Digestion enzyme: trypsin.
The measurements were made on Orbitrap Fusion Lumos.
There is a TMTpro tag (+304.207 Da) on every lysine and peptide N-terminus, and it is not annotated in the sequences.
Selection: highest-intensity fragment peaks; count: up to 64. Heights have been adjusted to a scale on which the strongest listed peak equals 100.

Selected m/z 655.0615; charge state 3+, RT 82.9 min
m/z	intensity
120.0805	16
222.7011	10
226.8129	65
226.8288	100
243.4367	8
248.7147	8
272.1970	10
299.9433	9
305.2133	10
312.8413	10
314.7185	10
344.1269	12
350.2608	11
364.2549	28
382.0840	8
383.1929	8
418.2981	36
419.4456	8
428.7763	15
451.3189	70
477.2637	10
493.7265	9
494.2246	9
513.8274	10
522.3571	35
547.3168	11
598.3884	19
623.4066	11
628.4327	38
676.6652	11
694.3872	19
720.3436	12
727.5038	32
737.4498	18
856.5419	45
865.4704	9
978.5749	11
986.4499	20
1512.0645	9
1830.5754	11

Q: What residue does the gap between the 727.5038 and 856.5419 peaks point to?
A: The step is 129.0381; glutamate (E) has residue mass 129.0426 and matches it.

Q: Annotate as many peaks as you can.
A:
- y1 +K, 451.3189
- y2 +A, 522.3571
- y3 +T, 623.4066
- y4 +N, 737.4498
- b1 +L, 418.2981
- b3 +PL, 628.4327
- b4 +V, 727.5038
- b5 +E, 856.5419
- intact tag, 305.2133

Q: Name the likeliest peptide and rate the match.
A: LPLVELGAENTAK (near certain)